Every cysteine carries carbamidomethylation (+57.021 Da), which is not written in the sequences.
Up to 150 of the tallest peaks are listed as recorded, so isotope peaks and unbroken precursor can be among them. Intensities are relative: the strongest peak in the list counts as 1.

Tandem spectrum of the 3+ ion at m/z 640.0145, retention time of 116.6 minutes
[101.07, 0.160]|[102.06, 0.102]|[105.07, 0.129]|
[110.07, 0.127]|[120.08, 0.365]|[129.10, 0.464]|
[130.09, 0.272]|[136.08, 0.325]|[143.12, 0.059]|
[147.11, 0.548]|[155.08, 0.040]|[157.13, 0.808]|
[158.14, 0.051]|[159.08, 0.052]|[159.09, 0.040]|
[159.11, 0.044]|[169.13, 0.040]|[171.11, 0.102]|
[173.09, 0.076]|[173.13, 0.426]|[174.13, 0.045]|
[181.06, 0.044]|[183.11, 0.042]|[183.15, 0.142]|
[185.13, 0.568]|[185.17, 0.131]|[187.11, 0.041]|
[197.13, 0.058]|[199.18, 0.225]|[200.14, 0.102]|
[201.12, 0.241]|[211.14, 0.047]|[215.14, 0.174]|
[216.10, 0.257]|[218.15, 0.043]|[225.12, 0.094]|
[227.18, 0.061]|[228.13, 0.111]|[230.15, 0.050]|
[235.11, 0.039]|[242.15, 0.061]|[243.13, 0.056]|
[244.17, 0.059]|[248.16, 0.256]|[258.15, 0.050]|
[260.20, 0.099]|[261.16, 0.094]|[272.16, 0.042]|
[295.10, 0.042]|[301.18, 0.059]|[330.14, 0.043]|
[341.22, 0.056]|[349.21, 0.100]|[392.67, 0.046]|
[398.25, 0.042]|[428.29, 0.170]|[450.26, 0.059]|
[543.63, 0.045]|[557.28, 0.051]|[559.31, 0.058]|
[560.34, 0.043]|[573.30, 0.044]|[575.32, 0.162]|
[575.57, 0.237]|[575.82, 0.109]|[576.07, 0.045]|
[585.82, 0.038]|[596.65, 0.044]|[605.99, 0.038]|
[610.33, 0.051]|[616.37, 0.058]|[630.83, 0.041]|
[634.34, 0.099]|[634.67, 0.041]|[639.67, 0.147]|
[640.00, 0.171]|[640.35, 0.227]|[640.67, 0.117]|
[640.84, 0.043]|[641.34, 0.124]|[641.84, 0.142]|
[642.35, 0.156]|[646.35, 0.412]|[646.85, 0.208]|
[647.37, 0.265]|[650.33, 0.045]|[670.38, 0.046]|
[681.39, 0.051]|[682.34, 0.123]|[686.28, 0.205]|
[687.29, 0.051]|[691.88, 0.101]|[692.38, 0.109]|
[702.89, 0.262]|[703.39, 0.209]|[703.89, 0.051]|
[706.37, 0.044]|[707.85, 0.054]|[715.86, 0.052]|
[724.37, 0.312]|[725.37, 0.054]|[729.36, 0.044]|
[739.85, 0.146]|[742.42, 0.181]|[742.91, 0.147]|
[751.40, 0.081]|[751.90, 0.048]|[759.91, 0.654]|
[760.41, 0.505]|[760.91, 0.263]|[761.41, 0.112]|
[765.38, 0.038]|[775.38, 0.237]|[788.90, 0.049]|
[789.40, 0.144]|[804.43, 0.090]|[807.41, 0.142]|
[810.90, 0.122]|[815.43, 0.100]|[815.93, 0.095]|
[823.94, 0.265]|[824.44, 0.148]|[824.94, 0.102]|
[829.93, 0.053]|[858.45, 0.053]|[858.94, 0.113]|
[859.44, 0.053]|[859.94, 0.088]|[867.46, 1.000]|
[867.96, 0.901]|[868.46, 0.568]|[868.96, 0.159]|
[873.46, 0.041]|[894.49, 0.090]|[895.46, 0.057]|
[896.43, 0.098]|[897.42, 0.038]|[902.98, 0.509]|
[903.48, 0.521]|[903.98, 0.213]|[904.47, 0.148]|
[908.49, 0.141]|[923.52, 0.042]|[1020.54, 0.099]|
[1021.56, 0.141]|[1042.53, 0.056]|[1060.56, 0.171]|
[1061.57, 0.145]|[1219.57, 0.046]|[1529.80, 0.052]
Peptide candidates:
1. LASQNISRLQDELTTTK | 99%
Formula: C80H140N24O30; Calculated mass: 1917.0167 Da; Error: +2.6 ppm; Bond coverage: 12 of 16; From protein: Protein phosphatase 1 regulatory subunit 21 (PPP1R21, Q6ZMI0); Location: 719-735; Protein's organism: Homo sapiens; Precursor neutral mass: 1917.022 Da
Fragment annotation:
y_15(2+): 867.46
y_15(2+) iso1: 867.96
a_2: 157.13
y_13(2+): 759.91
b_2: 185.13
y_15(2+) iso2: 868.46
y_1: 147.11
y_16(2+) iso1: 903.48
y_16(2+): 902.98
y_13(2+) iso1: 760.41
y_1-18: 129.10
int IS-28: 173.13
y_11(2+): 646.35
y_1-17: 130.09
y_14(2+): 823.94
y_13(2+) iso2: 760.91
y_12(2+): 702.89
int SQ: 216.10
y_2: 248.16
int IS: 201.12
y_16(2+) iso2: 903.98
y_12(2+) iso1: 703.39
y_11(2+) iso1: 646.85
int LT: 215.14
Imm-Q: 101.07
y_15(2+) iso3: 868.96
y_14(2+) iso1: 824.44
y_7-18: 789.40
y_7: 807.41
y_15-17(2+): 858.94
y_13(2+) iso3: 761.41
int NI: 228.13
y_6: 692.38
Imm-E: 102.06
int NI-28: 200.14
y_14(2+) iso2: 824.94
y_14-17(2+): 815.43
y_3: 349.21
p-17(3+): 634.34
int EL-18: 225.12
y_15-17(2+) iso2: 859.94
y_13-17(2+): 751.40
int LQ: 242.15
a_3: 244.17
y_4: 450.26
int LT-18: 197.13
int EL: 243.13
y_15-17(2+) iso1: 859.44
y_15-18(2+): 858.45
int AS: 159.08
a_2 iso1: 158.14
y_2-18: 230.15
y_13-17(2+) iso1: 751.90
int IS-28 iso1: 174.13
int SQN: 330.14
int IS-18: 183.11
b_3: 272.16
int RLQ: 398.25

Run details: Taxon: Homo sapiens. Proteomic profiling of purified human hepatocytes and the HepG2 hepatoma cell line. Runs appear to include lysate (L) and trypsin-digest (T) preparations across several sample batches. Recorded for this sample: method: Q Exactive, LC-MS/MS. Protease used: trypsin. For these spectra the fragmentation method was HCD.